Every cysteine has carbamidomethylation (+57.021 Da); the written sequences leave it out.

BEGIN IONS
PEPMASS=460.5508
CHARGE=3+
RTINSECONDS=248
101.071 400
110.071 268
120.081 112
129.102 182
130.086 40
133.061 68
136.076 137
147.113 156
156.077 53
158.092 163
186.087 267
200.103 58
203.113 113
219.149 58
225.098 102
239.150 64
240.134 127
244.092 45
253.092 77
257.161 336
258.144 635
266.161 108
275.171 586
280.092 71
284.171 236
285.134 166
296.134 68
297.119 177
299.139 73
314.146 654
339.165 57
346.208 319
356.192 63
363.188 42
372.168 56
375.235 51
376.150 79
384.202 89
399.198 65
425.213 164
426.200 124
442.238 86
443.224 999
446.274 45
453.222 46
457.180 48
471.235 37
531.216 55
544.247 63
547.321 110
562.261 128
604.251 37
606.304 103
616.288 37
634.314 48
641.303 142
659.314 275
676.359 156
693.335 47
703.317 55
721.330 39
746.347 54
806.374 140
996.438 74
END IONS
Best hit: VFHSYSPYDHK
Probability correct: 99%
Share of listed intensity explained: 28% | Bonds covered: 8 of 10 | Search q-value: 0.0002 | Neutral mass: 1378.631 Da | Order not shown by the fragments: V1-H3
Peak annotations: 147.113 y1, 284.171 y2, 399.198 y3, 200.103 y3 2+, 562.261 y4, 659.314 y5, 746.347 y6, 996.438 y8, 384.202 b3, 471.235 b4, 721.330 b6, 129.102 y1-H2O, 130.086 y1-NH3, 266.161 y2-H2O, 544.247 y4-H2O, 641.303 y5-H2O, 453.222 b4-H2O, 616.288 b5-H2O, 703.317 b6-H2O, 219.149 a2, 693.335 a6, 372.168 internal FHS, 376.150 internal PYD, 110.071 imm. H, 120.081 imm. F, 136.076 imm. Y

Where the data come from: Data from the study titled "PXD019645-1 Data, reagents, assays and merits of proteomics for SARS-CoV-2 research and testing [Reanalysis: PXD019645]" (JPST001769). The sample was digested using trypsin. Analysis was carried out on Orbitrap Fusion Lumos.